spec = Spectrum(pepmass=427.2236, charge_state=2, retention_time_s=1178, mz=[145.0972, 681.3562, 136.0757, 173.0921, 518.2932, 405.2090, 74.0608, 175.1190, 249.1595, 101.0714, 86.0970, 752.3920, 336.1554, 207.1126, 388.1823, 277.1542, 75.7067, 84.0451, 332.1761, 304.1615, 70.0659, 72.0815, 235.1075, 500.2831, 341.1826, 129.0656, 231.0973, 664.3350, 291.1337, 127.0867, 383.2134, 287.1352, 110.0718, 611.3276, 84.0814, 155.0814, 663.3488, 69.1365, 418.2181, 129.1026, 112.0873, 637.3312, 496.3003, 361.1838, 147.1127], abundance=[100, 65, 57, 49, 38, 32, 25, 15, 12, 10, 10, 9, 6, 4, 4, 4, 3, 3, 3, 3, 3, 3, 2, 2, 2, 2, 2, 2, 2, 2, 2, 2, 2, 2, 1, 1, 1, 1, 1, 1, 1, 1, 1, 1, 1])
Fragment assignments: 74.0608 [a1]; 84.0451 [immonium E-H2O]; 86.0970 [immonium L/I]; 112.0873 [immonium R-NH3]; 136.0757 [immonium Y]; 145.0972 [a2]; 155.0814 [b2-H2O]; 173.0921 [b2]; 175.1190 [y1]; 207.1126 [internal-AY-CO]; 231.0973 [internal-TE]; 235.1075 [internal-AY]; 249.1595 [internal-YL-CO]; 277.1542 [internal-YL]; 287.1352 [y2-NH3]; 304.1615 [y2]; 332.1761 [y5-H2O++]; 336.1554 [b3]; 341.1826 [y5++]; 388.1823 [y3-NH3]; 405.2090 [y3]; 418.2181 [precursor-H2O++]; 500.2831 [y4-H2O]; 518.2932 [y4]; 663.3488 [y5-H2O]; 664.3350 [y5-NH3]; 681.3562 [y5]; 752.3920 [y6]
Possible peptides: {"TAYLTER": "99%"}
PTMs: none
Precursor error: -1.7 ppm
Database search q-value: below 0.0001
From protein: ErfK/YbiS/YcfS/YnhG family protein (Pden_0807, A1B075)
Residues: 54-60
Order not shown by the fragments: none

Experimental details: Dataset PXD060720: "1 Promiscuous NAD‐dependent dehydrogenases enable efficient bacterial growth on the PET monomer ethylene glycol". The specimen is from Paracoccus denitrificans SD1. Digestion: trypsin. Fragmentation: HCD; instrument: Orbitrap Exploris 480.